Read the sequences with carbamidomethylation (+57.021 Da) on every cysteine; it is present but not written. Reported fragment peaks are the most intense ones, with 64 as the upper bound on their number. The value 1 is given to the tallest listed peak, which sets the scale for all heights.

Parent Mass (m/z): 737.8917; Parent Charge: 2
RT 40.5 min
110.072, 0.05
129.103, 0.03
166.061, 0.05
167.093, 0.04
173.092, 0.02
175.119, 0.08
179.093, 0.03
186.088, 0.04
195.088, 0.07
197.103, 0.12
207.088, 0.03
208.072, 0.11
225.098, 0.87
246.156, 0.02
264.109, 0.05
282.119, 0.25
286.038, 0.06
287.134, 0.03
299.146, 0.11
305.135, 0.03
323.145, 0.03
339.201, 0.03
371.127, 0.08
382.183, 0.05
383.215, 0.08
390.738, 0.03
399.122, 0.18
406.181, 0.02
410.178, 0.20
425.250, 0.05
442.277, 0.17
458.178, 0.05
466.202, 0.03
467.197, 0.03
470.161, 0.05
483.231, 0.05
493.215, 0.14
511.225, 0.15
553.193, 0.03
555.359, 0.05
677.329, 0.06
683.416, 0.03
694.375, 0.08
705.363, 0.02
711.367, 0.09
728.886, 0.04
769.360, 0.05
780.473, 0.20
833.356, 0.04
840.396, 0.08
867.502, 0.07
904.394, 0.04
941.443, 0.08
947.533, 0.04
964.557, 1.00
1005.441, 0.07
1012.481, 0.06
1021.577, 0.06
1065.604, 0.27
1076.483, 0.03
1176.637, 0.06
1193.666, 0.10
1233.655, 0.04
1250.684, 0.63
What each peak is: 175.12 -> y1 +R, 442.28 -> y4 +PLG, 555.36 -> y5 +L, 683.42 -> y7 +GA, 780.47 -> y8 +P, 390.74 -> y8++, 867.50 -> y9 +S, 964.56 -> y10 +P, 1065.60 -> y11 +T, 1193.67 -> y12 +Q, 1250.68 -> y13 +G, 694.38 -> y14++ +H, 225.10 -> b2 +SH, 282.12 -> b3 +G, 410.18 -> b4 +Q, 511.23 -> b5 +T, 425.25 -> y4-NH3, 947.53 -> y10-NH3, 1176.64 -> y12-NH3, 1233.66 -> y13-NH3, 207.09 -> b2-H2O, 264.11 -> b3-H2O, 493.22 -> b5-H2O, 197.10 -> a2, 382.18 -> a4, 483.23 -> a5, 728.89 -> prec-H2O++, 167.09 -> int(HG-CO), 186.09 -> int(GQ), 195.09 -> int(HG), 287.13 -> int(GQT), 323.15 -> int(HGQ), 339.20 -> int(PGAL), 110.07 -> imm H
Hits: {"SHGQTPSPGALPLGR": "high, 99%"}
Monoisotopic mass: 1473.7688 Da; Mass error: +0.0 ppm; Share of listed intensity explained: 75%; Backbone bonds with an ion: 11 of 14; Source protein: Synapsin-1 (SYN1, P17600); Location: 432-446; Taxon: Homo sapiens; Neutral mass: 1473.769 Da

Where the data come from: Species sampled: Homo sapiens. The sample: clinical group: histologically normal; time: adult; material: frontal cortex; extract: basic reversed-phase peptide fractionation; method: basic reversed-phase fractionation, LTQ Orbitrap Elite; fraction: 20. Acquired with HCD fragmentation.